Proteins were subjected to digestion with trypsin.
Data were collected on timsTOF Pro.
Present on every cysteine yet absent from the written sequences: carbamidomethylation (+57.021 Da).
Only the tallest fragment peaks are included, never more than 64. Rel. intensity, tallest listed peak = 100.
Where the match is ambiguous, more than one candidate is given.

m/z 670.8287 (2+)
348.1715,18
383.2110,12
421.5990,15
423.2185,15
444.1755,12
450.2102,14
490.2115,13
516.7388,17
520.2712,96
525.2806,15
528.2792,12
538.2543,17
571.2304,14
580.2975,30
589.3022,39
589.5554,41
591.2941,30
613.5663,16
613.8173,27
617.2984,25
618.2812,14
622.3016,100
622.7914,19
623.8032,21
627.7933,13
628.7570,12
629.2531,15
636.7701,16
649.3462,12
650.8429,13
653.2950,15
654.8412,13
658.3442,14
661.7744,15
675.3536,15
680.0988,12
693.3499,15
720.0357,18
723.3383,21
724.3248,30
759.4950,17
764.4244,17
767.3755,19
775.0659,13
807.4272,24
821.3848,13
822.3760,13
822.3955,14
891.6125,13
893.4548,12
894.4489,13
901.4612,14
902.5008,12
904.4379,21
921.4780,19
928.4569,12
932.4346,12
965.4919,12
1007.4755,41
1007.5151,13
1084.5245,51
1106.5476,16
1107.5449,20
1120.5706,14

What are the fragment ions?
ion	m/z
y3	423.22
y4	520.27
y8	1007.48
y9	1106.55
y10++	622.30
b7	821.38
b6-H2O	617.30
y9 iso1	1107.54

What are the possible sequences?
PHVDSVWPFEK
How sure: firm

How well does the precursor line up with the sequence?
-9.9 ppm, based on a calculated m/z of 670.8353.

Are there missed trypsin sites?
No missed cleavages.